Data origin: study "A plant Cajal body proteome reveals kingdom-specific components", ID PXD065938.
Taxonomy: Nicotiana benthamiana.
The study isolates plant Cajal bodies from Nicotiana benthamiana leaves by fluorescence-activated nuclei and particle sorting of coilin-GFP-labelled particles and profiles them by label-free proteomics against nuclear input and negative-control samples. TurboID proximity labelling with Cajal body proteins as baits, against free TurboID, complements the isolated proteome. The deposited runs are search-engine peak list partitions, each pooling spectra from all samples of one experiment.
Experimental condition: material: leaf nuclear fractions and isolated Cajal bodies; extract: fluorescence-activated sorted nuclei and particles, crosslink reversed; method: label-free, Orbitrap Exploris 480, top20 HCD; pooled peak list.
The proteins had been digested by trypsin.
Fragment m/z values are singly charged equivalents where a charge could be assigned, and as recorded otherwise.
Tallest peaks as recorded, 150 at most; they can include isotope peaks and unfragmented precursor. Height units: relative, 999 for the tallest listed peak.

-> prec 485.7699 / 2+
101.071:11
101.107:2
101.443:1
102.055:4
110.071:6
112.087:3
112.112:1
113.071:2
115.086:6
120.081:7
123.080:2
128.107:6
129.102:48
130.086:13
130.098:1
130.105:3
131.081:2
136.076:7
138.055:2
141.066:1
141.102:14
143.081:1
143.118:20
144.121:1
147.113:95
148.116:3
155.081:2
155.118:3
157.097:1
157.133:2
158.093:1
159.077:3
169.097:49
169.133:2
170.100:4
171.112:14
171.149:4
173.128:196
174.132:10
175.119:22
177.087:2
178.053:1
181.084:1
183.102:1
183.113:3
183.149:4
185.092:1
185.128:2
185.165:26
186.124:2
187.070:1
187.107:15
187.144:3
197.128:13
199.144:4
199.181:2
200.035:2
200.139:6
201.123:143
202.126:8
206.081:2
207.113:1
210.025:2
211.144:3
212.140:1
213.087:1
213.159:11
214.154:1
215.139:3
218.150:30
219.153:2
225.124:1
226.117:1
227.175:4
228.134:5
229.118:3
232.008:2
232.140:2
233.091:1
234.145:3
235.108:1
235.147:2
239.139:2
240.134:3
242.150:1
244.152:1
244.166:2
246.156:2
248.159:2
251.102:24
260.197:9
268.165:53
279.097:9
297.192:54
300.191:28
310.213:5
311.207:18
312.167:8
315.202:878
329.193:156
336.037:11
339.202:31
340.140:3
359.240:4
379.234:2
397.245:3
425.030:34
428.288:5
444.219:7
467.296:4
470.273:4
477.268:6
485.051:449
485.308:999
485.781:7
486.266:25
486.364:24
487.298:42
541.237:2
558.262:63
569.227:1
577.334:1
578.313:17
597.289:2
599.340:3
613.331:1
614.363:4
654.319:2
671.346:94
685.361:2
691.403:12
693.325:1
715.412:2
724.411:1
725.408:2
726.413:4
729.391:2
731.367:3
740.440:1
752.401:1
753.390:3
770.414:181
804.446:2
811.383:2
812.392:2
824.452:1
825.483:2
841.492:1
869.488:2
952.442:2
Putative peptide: TVVLNDPGR
Confidence: 99%
PTMs: none | Precursor error: +0.9 ppm | Protein: Photosystem II CP47 reaction center protein (psbB, Q3C1K3) | Location: 10-18 | Observed mass: 969.525 Da | Cleavage: one end was not made by the enzyme
Peak assignments:
173.128 → a2
770.414 → y7
329.193 → y3
201.123 → b2
671.346 → y6
558.262 → y5
300.191 → b3
175.119 → y1
174.132 → a2+i
312.167 → y3-NH3
202.126 → b2+i
444.219 → y4
753.390 → y7-NH3
183.113 → b2-H2O
112.087 → Imm-R-NH3
541.237 → y5-NH3
869.488 → y8
232.140 → y2
654.319 → y6-NH3
158.093 → y1-NH3
752.401 → y7-H2O